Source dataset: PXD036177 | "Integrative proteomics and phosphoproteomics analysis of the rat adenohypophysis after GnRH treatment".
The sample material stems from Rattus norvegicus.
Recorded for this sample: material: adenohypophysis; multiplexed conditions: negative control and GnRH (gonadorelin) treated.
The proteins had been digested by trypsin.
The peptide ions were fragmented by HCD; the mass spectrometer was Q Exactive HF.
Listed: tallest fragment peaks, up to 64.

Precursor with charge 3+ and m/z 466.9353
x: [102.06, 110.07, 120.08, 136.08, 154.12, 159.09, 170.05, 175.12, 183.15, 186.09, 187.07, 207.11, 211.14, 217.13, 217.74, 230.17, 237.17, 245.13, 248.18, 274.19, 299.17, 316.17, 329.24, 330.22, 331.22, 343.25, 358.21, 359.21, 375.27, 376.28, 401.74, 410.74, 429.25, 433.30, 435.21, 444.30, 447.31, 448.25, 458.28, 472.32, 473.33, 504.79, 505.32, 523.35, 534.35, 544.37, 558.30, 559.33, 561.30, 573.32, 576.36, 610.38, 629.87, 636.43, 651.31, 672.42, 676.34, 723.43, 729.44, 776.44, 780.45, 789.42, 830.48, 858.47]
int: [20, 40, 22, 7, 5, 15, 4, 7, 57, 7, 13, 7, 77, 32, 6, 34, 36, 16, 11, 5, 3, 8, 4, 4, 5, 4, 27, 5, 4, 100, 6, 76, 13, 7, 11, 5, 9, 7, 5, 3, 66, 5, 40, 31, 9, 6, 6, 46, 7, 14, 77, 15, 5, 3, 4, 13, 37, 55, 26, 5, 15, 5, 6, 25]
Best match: [+229.1629]-TTEDLSFK[+229.1629]
How sure: favoured, 75%
Not ruled out: [+229.1629]-TETDLSFK[+229.1629] (outside chance, 20%)
Precursor neutral mass: 1397.784 Da
Annotated peaks, taking the likeliest candidate:
m/z 102.06: imm(E)
m/z 120.08: imm(F)
m/z 230.17: whole tag
m/z 331.22: b1
m/z 376.28: y1
m/z 410.74: y5-H2O++
m/z 523.35: y2
m/z 561.30: b3
m/z 610.38: y3
m/z 676.34: b4
m/z 789.42: b5